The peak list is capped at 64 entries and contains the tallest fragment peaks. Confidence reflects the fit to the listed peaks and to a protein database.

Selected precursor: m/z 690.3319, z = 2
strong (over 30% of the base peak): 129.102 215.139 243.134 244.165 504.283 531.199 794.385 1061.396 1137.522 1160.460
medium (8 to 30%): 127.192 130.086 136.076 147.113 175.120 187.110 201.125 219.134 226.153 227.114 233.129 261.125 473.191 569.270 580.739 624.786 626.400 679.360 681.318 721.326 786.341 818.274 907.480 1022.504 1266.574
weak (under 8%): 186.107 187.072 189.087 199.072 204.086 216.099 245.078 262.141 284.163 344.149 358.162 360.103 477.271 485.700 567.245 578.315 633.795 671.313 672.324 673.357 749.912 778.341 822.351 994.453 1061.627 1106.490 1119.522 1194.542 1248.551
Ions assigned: y1 +K at 147.113 | y2 +D at 262.141 | y4 +SK at 477.271 | y5 +T at 578.315 | y6 +T at 679.360 | y7 +D at 794.385 | y8 +L at 907.480 | y9 +D at 1022.504 | y10 +D at 1137.522 | y10++ at 569.270 | y11 +E at 1266.574 | y11++ at 633.795 | b2 +LE at 243.134 | b3 +D at 358.162 | b4 +D at 473.191 | y1-H2O at 129.102 | y1-NH3 at 130.086 | y10-H2O at 1119.522 | y11-H2O at 1248.551 | y11-H2O++ at 624.786 | a2 at 215.139 | prec-H2O++ at 681.318 | internal DDL at 344.149 | internal EDD at 360.103
ID: LEDDLDTTSKDK [confident]
Mods: none; Monoisotopic mass: 1378.6464 Da; Precursor mass error: +2.1 ppm; Intensity explained: 39%; Bonds covered: 10 of 11; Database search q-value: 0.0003; Organism: Stylophora pistillata; Precursor neutral mass: 1378.649 Da; Residues the ladder does not order: S9-K10

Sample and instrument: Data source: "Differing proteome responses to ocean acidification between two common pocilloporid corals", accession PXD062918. The specimen is from Stylophora pistillata. The study asks how two pocilloporid corals, Stylophora pistillata and Pocillopora damicornis, adjust their proteomes to ocean acidification. Colonies were kept for about two months in seawater at control (~480 ppm), moderate (~940 ppm) or high (~2800 ppm) pCO2, and whole-body tissue was analysed by label-free quantitative proteomics with three or more replicates per species and treatment. Conditions of this sample: material: whole body tissue; treatment: seawater pCO2 ~480 ppm (control); time: 62 days; medium: seawater at 28 C; method: Q Exactive HF, label-free. Proteins were proteolysed with trypsin. Dissociation method: HCD.